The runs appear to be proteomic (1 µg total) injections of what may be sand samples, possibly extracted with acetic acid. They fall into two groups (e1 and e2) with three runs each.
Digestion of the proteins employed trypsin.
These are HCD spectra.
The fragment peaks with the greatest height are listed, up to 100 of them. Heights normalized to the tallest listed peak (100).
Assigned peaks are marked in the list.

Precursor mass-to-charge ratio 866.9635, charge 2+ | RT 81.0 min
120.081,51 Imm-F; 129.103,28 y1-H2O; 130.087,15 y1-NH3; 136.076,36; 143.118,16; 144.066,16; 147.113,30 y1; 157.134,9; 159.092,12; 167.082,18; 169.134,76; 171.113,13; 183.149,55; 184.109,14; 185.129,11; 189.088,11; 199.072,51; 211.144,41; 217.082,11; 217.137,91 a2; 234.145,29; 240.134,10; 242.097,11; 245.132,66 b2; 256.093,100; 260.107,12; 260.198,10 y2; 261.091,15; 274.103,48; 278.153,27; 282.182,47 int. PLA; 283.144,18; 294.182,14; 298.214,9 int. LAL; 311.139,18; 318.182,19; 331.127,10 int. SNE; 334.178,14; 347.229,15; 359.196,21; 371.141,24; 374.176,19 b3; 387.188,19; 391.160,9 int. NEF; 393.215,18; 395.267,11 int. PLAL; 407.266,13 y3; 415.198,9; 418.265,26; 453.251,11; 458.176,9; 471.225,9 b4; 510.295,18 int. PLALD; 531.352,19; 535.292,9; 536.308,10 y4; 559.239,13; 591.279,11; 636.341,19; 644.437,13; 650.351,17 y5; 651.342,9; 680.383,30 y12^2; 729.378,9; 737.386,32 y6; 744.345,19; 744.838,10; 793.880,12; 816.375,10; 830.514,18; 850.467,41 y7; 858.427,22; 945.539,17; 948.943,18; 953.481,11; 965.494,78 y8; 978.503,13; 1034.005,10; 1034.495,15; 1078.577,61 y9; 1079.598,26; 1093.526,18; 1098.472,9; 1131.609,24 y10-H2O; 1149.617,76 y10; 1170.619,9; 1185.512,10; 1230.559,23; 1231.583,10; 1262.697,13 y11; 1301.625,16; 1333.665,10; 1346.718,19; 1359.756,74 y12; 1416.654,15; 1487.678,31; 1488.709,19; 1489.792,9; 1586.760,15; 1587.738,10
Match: LMEPLALDLSNEFLK
P(correct): 0.99
Share of listed intensity explained: 39%; Measured neutral mass: 1731.912 Da; Order not fixed by the main ion series: L1-M2